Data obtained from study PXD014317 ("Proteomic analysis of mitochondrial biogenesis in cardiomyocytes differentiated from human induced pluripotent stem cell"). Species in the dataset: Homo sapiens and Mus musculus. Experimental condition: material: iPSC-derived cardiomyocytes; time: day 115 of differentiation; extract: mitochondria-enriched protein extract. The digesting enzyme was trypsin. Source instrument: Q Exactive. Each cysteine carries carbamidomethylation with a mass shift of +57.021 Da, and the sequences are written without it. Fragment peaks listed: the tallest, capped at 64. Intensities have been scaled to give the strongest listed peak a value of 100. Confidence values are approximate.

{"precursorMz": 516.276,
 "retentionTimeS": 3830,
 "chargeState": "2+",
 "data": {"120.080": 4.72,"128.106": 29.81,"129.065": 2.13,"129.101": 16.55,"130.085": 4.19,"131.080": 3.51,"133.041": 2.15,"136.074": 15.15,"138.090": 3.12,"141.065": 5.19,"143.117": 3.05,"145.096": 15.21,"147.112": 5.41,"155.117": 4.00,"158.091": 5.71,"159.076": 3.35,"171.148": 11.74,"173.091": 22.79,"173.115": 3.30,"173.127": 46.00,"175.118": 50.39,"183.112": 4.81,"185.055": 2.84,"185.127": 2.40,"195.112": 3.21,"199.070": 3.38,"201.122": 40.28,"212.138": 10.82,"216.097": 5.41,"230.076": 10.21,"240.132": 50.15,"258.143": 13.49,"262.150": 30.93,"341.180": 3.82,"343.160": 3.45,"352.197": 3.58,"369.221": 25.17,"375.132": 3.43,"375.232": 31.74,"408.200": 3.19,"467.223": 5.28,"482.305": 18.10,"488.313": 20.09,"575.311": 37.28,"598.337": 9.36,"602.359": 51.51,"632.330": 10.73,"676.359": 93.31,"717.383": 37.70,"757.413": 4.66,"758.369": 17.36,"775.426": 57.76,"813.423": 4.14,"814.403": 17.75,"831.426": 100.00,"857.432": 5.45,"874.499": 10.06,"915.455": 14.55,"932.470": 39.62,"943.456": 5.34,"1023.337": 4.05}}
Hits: {"VTNDNLLSR": 0.99}
Modified residues: none
Theoretical neutral mass: 1030.5407 Da
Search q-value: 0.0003
Measured neutral mass: 1030.537 Da
Residues the ladder does not order: none
Annotated peaks:
158.09  y1-NH3
173.13  a2
175.12  y1
183.11  b2-H2O
201.12  b2
216.10  int. TN
230.08  int. ND
262.15  y2
343.16  int. DNL
375.23  y3
488.31  y4
602.36  y5
717.38  y6
813.42  y7-H2O
814.40  y7-NH3
831.43  y7
857.43  b8
915.46  y8-NH3
932.47  y8